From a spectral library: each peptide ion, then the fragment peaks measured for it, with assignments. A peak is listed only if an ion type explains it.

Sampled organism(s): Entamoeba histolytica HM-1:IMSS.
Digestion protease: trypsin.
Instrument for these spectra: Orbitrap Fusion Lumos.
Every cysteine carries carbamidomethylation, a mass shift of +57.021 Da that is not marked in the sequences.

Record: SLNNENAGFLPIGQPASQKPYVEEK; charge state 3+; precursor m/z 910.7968
201.123,17.6% = b2
211.144,16.0% = LP internal
229.093,16.8% = NN internal
243.109,6.3% = NAG internal
244.093,8.5% = NE internal
258.145,8.5% = y2-H2O
268.166,8.4% = PIG internal
276.134,9.4% = AGF internal
276.156,13.1% = y2
315.166,7.6% = b3
358.136,14.7% = NNE internal
384.188,11.2% = QPAS internal
387.188,8.8% = y3-H2O
390.178,10.1% = NAGF internal
396.224,32.9% = PIGQ internal
405.198,10.0% = y3
412.181,5.8% = b4-NH3
429.209,6.2% = b4
504.267,7.8% = y4
512.284,14.3% = PASQK internal
541.225,9.4% = b5-NH3
558.252,15.1% = b5
638.332,29.5% = y11^2+
655.267,6.3% = b6-NH3
693.850,5.4% = y12-NH3^2+
726.305,9.3% = b7-NH3
730.871,14.3% = y13^2+
743.329,7.2% = b7
764.382,52.1% = y6
827.430,7.5% = y15-NH3^2+
835.940,83.1% = y15^2+
892.481,37.0% = y7
930.394,6.1% = b9-NH3
994.528,15.1% = y18^2+
1030.043,9.2% = y19^2+
1043.483,5.8% = b10-NH3
1087.068,9.0% = y20^2+
1107.568,13.8% = y9
1178.606,6.3% = y10
1257.640,5.6% = y11-H2O
1275.656,100.0% = y11
1386.692,5.8% = y12-NH3
1460.736,25.7% = y13
1573.818,5.9% = y14
1653.847,4.7% = y15-NH3
1670.874,46.5% = y15
Assignment confidence: 0.99